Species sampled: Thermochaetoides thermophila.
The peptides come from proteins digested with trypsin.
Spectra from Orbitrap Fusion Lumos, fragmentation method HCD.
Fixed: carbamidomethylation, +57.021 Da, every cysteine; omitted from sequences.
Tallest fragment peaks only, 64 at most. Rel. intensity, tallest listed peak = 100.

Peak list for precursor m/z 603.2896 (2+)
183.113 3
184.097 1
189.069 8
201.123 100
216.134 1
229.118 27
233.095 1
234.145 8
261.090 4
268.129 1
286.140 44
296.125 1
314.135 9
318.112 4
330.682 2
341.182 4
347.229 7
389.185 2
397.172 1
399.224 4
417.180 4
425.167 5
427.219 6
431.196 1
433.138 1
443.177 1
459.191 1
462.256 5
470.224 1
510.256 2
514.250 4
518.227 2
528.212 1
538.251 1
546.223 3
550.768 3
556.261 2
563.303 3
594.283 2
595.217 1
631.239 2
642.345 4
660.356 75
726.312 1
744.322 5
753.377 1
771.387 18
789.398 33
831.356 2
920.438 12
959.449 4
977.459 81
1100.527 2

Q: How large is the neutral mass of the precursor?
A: Taking the proton mass 1.00728 off the m/z and then multiplying by 2 gives 1204.565 Da.

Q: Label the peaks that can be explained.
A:
201.123 → a2
977.459 → y9
660.356 → y6
286.140 → b3
789.398 → y7
229.118 → b2
771.387 → y7-H2O
920.438 → y8
314.135 → int(PTD)
234.145 → y2
189.069 → int(GM)
347.229 → y3
427.219 → int(PTDI)
744.322 → b7
462.256 → y4
318.112 → int(GME)
417.180 → b4
642.345 → y6-H2O
959.449 → y9-H2O
261.090 → int(ME)
514.250 → int(PTDIS)
546.223 → b5
563.303 → y5
330.682 → y6++
594.283 → precursor-H2O++
389.185 → a4
518.227 → a5
233.095 → int(ME-CO)
216.134 → y2-H2O
459.191 → int(MEPT)
726.312 → b7-H2O
431.196 → int(LGME)
443.177 → int(EPTD)
296.125 → int(PTD-H2O)
268.129 → b3-H2O
528.212 → b5-H2O

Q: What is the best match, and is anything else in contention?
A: DLGMEPTDISK
Match probability: 99%

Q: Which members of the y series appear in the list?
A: y2, y3, y4, y5, y6, y7, y8 and y9.

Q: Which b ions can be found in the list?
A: b2, b3, b4, b5 and b7.

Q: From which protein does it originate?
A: NADH dehydrogenase (Ubiquinone)-like protein (CTHT_0048740, G0SB35, Chaetomium thermophilum), residues 320 to 330.

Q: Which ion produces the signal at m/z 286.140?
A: The annotation at m/z 286.140 is b3, which stands for the first 3 residues (DLG), charge 1+.